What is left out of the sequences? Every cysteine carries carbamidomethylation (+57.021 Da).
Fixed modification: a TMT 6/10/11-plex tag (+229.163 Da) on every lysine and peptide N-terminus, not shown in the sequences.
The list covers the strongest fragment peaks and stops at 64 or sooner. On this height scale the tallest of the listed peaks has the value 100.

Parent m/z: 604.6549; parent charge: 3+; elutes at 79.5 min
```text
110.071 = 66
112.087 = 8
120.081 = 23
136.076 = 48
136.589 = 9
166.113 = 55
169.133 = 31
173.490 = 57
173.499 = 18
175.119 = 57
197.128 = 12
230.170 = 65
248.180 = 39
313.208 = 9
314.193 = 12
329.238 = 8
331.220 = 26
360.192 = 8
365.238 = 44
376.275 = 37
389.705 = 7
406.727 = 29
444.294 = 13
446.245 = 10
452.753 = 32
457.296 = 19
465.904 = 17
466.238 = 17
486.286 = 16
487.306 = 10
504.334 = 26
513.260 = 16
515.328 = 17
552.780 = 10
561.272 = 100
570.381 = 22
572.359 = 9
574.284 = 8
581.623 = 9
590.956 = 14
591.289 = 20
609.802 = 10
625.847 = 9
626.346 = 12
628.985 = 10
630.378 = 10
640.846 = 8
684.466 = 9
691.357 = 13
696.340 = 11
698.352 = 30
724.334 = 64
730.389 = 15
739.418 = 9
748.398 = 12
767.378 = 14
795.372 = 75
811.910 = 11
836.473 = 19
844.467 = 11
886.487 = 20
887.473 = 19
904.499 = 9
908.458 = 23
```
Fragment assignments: 175.119 -> y1 +R | 331.220 -> y2 +R | 166.113 -> y2++ | 904.499 -> y7 | 452.753 -> y7++ | 626.346 -> y10++ +YAL | 446.245 -> b2 +SE | 561.272 -> b3 +D | 724.334 -> b4 +Y | 795.372 -> b5 +A | 908.458 -> b6 +L | 313.208 -> y2-H2O | 314.193 -> y2-NH3 | 691.357 -> y5-NH3 | 886.487 -> y7-H2O | 887.473 -> y7-NH3 | 696.340 -> a4 | 767.378 -> a5 | 360.192 -> internal-PVY | 574.284 -> internal-PVYVD | 730.389 -> internal-PVYVDR | 112.087 -> imm R-NH3 | 136.076 -> imm Y | 230.170 -> cleaved tag
Best candidate: SEDYALPVYVDRR
P(correct): 99%
Modified residues: only the fixed ones
Molecular formula: C78[13C]4H127N20[15N]O25
Theoretical neutral mass: 1810.9417 Da
Observed mass: 1810.943 Da

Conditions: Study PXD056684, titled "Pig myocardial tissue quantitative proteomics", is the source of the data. The sample material stems from Sus scrofa domesticus. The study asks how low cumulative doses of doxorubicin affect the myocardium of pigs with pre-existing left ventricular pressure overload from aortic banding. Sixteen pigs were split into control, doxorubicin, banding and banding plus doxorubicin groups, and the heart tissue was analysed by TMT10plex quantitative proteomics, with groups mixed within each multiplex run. The enzyme used for digestion was trypsin. MS2 spectra: HCD, acquired on Orbitrap Fusion.